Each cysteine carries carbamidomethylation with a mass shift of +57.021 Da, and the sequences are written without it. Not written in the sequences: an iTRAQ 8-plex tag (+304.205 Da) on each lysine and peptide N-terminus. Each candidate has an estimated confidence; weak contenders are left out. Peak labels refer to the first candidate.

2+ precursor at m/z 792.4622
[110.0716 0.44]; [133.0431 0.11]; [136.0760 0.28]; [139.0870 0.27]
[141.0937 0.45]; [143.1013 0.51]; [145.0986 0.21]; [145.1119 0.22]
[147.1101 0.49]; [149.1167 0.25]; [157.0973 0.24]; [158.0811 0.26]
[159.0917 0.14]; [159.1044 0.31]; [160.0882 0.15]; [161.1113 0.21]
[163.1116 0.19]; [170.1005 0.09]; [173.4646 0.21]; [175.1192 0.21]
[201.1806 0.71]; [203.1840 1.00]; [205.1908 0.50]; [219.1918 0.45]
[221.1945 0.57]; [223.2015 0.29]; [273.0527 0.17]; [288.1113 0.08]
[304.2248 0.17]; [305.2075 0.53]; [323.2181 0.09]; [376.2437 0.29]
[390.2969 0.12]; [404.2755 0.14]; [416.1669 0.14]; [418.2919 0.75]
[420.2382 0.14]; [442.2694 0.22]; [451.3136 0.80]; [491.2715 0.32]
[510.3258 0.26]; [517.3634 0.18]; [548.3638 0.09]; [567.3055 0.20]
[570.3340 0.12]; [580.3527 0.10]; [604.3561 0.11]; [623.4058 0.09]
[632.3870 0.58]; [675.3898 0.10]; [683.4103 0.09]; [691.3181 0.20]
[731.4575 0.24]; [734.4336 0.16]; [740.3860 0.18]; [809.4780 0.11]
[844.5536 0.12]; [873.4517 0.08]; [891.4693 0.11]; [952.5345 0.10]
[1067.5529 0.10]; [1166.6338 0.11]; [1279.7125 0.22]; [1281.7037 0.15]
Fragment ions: y1 (451.3136), y2 (580.3527), y3 (740.3860), y5 (952.5345), y6 (1067.5529), y7 (1166.6338), b1 (418.2919), b2 (517.3634), b3 (632.3870), b4 (731.4575), b5 (844.5536), a1 (390.2969), immonium C(cam) (133.0431), tag ion (305.2075)
Potential peptides:
#1 LVDVICEK, probability 99%
Mods: only the fixed ones; Formula: C56[13C]14H122N16[15N]2O20S; Mass error: -7.3 ppm; Bond coverage: 7 of 7; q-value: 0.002; From protein: Ras-related protein Rab-3A (RAB3A, Q06AU3); Protein positions: 179-186; Neutral mass: 1582.910 Da

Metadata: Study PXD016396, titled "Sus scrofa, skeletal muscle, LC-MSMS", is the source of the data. Sample: Sus scrofa domesticus. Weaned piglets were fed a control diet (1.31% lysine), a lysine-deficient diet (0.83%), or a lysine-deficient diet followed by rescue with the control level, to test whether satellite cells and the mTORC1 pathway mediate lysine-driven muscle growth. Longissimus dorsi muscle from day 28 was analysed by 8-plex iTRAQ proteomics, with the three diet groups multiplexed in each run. Proteins were digested with trypsin. The fragmentation method was HCD, and the measurements were made on Orbitrap Fusion.